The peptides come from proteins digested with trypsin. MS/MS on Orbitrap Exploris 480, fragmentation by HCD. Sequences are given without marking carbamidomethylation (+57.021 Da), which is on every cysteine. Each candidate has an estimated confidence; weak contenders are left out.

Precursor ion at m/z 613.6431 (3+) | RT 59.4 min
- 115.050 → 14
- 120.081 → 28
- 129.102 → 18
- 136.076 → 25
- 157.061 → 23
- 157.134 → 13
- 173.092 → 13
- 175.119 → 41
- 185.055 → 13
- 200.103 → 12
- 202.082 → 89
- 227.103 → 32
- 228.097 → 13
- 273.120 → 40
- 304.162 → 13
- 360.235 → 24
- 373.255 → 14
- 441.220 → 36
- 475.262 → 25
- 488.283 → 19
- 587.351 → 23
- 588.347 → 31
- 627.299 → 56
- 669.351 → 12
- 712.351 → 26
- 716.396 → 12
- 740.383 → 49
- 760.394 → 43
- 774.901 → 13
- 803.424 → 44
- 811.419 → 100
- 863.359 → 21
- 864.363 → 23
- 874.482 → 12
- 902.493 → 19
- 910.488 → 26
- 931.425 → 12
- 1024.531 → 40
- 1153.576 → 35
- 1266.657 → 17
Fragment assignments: 173.092 = TA internal; 175.119 = y1+; 185.055 = b2-NH3+; 200.103 = AQ internal; 202.082 = b2+; 273.120 = b3+; 304.162 = y2+; 441.220 = y3+; 627.299 = y4+; 669.351 = y11++; 740.383 = y5+; 774.901 = y13-H2O++; 811.419 = y6+; 910.488 = y7+; 1024.531 = y8+; 1153.576 = y9+; 1266.657 = y10+
Proposed peptide: SNAQTALENVALWHER (prob. 0.99)
Mods: none
Precursor mass error: +0.2 ppm
Cleavages seen: 13 of 15
Precursor neutral mass: 1837.907 Da